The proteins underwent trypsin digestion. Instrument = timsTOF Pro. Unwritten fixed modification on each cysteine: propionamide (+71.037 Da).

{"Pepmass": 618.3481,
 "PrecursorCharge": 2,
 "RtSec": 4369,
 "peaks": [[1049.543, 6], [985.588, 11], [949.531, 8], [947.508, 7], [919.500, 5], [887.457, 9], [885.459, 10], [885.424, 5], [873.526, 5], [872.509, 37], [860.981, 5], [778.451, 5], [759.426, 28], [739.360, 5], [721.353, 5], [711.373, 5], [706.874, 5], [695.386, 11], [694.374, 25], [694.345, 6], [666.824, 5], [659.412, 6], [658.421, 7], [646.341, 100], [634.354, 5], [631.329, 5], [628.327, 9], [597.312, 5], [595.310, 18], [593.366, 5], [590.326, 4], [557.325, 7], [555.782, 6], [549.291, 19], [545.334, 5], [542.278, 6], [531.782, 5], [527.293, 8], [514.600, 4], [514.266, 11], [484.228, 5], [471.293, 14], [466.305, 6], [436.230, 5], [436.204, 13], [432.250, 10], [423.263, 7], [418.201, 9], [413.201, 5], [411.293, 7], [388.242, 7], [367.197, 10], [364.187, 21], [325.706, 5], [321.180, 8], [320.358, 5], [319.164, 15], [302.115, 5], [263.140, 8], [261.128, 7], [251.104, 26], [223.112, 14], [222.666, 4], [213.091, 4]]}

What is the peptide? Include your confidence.
SYLLLPLDSSK
Posterior probability: 0.99

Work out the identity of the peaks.
321.180 y3 +SSK; 436.204 y4 +D; 549.291 y5 +L; 646.341 y6 +P; 759.426 y7 +L; 872.509 y8 +L; 985.588 y9 +L; 251.104 b2 +SY; 364.187 b3 +L; 628.327 y6-H2O; 413.201 int. PLDS

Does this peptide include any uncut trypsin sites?
Missed sites: 0.

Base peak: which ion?
That's y6 at m/z 646.341, in other words the last 6 residues (PLDSSK), charge 1+.